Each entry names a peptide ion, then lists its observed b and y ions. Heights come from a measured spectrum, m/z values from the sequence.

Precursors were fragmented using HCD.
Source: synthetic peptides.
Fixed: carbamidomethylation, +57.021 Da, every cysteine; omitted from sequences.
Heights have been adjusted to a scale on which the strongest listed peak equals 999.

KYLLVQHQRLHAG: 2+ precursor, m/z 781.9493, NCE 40
147.076	34	y2
284.135	440	y3
292.166	237	b2
397.219	85	y4
405.250	356	b3
409.723	51	y7^2
553.320	339	y5
579.828	51	y10^2
583.843	51	b9^2
617.402	119	b5
636.370	51	y11^2
681.379	457	y6
818.438	881	y7
946.497	931	y8
1010.578	51	b8
1045.565	999	y9
1158.649	610	y10
1166.679	68	b9
1271.733	356	y11
1434.796	102	y12

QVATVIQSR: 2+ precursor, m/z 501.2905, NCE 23
175.119	20	y1
228.134	360	b2
262.151	110	y2
299.171	100	b3
301.685	30	y5^2
352.208	120	y6^2
387.727	110	y7^2
390.210	350	y3
400.219	40	b4
437.261	20	y8^2
499.287	30	b5
503.294	999	y4
602.362	470	y5
703.410	290	y6
774.447	729	y7
873.515	30	y8

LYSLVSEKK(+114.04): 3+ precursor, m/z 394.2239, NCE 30
261.156	270	y1
277.155	270	b2
352.701	60	y5^2
364.187	210	b3
389.251	509	y2
477.271	40	b4
518.293	250	y3
605.325	999	y4
704.394	749	y5
817.478	80	y6
904.510	70	y7

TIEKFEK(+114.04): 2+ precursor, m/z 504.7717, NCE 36
215.139	959	b2
261.156	899	y1
344.182	110	b3
390.198	320	y2
537.267	609	y3
619.345	200	b5
665.362	460	y4
748.388	210	b6
794.404	999	y5

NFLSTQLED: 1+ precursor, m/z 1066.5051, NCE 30
262.119	729	b2
263.087	50	y2
375.203	999	b3
376.171	110	y3
462.235	180	b4
504.230	70	y4
691.341	110	b6
804.425	80	b7

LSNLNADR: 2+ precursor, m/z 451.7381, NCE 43
175.119	999	y1
201.123	130	b2
238.117	10	y4^2
290.146	100	y2
315.166	90	b3
361.183	200	y3
475.226	420	y4
588.310	230	y5
702.353	230	y6
789.385	360	y7

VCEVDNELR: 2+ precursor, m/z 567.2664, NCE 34
175.119	170	y1
260.106	310	b2
288.203	120	y2
389.149	160	b3
417.246	40	y3
517.732	80	y8^2
531.289	380	y4
646.315	529	y5
745.384	679	y6
874.427	999	y7
1034.457	250	y8

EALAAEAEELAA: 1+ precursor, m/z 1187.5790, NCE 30
201.087	589	b2
314.171	450	b3
385.208	649	b4
456.245	649	b5
585.288	999	b6
656.325	589	b7
785.368	909	b8
914.410	789	b9

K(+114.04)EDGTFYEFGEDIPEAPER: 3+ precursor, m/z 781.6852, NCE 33
175.119	110	y1
349.677	180	y6^2
372.188	30	b2
401.214	120	y3
472.251	220	y4
487.215	20	b3
601.294	100	y5
645.284	40	b5
698.347	999	y6
792.352	110	b6
811.431	100	y7
926.458	100	y8
955.416	90	b7
1055.500	30	y9
1084.458	120	b8
1112.522	80	y10
1259.590	30	y11
1532.618	30	b12

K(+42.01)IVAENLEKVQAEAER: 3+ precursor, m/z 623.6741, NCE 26
175.119	20	y1
284.197	230	b2
375.199	30	y3
383.265	90	b3
454.302	20	b4
465.754	30	y8^2
504.241	20	y4
530.275	20	y9^2
575.278	60	y5
583.345	10	b5
583.843	10	b10^2
586.817	10	y10^2
643.839	80	y11^2
697.388	20	b6
703.337	90	y6
708.360	110	y12^2
743.878	360	y13^2
793.413	999	y14^2
802.405	80	y7
810.472	10	b7
849.955	100	y15^2
930.500	40	y8
939.515	20	b8
1059.543	30	y9